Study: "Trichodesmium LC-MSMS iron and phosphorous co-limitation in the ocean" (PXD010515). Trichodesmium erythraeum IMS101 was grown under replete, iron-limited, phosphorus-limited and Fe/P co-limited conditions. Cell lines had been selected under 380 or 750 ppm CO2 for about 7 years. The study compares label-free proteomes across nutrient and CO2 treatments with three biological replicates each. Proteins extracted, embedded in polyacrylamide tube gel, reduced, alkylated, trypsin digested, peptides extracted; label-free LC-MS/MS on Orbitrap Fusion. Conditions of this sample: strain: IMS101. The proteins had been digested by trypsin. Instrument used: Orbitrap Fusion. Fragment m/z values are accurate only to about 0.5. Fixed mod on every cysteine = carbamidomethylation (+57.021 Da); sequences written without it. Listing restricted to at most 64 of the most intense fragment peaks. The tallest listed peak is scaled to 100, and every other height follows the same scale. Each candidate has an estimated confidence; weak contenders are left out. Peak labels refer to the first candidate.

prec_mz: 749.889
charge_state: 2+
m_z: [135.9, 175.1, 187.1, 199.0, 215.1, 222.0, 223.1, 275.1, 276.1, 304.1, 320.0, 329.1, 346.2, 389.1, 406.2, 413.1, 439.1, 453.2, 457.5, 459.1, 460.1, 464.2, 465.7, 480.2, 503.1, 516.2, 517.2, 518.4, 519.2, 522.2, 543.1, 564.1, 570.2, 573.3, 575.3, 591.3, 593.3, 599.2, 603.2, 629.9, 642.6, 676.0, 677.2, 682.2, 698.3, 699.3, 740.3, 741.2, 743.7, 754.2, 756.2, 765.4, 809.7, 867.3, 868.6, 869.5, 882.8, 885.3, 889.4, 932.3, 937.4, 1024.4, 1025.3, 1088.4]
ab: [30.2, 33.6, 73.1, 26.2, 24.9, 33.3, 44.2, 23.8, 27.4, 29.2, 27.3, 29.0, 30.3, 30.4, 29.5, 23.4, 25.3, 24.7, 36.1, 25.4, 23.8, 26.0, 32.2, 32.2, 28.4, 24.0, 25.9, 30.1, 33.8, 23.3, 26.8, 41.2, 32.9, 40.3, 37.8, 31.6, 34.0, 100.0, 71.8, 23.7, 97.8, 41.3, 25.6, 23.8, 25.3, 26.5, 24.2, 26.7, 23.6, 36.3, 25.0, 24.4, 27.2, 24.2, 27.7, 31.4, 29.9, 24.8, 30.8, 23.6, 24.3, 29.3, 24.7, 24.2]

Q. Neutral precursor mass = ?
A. It is 1497.763 Da, since (m/z − 1.00728) × 2 gives that value.

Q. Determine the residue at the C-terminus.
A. Lysine [K].

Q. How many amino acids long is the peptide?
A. The peptide has 14 residues.

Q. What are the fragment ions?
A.
m/z 275.1: y2
m/z 346.2: y3
m/z 591.3: y6
m/z 754.2: y7
m/z 867.3: y8
m/z 699.3: y13^2
m/z 215.1: b2
m/z 329.1: b3
m/z 517.2: y5-17
m/z 573.3: y6-18
m/z 459.1: b4-17
m/z 187.1: a2
m/z 516.2: b5-17 or y5-18
m/z 741.2: precursor-18^2
m/z 135.9: imm(Y)

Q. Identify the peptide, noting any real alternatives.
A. TINFGVIYGMGAQK
Conf.: high
Other possibilities: none close

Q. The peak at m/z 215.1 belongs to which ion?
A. The peak at m/z 215.1 comes from b2, that is, the first 2 residues (TI), charge 1+.

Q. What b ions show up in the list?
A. b2 and b3.